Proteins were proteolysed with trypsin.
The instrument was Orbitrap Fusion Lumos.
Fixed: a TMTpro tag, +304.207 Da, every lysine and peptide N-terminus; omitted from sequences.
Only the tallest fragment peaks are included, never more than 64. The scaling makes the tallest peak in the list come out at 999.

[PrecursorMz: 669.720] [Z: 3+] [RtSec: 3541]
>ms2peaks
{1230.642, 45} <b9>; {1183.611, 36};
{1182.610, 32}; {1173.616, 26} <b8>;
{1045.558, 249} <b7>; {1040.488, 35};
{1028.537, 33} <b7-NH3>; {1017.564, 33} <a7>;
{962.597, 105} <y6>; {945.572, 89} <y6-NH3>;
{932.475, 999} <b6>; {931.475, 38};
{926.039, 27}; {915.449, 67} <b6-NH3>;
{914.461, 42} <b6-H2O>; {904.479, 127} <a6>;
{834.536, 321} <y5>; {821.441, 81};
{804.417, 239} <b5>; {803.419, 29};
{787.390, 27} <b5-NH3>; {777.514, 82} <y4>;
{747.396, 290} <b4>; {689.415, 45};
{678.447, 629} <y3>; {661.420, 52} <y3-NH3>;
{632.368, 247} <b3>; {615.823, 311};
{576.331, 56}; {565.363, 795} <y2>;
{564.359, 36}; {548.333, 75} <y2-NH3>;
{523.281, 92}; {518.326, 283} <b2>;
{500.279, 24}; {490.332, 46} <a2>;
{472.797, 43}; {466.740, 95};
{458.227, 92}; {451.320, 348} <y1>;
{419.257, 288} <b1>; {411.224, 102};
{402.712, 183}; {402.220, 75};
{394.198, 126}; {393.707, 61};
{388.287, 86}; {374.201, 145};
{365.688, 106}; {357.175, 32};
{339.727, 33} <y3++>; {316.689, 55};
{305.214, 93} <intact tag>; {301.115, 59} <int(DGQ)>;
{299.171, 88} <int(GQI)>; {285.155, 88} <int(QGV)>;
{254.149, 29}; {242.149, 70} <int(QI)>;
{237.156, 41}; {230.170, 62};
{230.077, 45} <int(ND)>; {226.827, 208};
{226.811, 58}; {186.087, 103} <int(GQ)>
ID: NVNDGQIQGVINK - 0.99
Chemical formula: C74[13C]14H149N21[15N]4O27
Theoretical neutral mass: 2006.1406 Da
Bond coverage: 12 of 12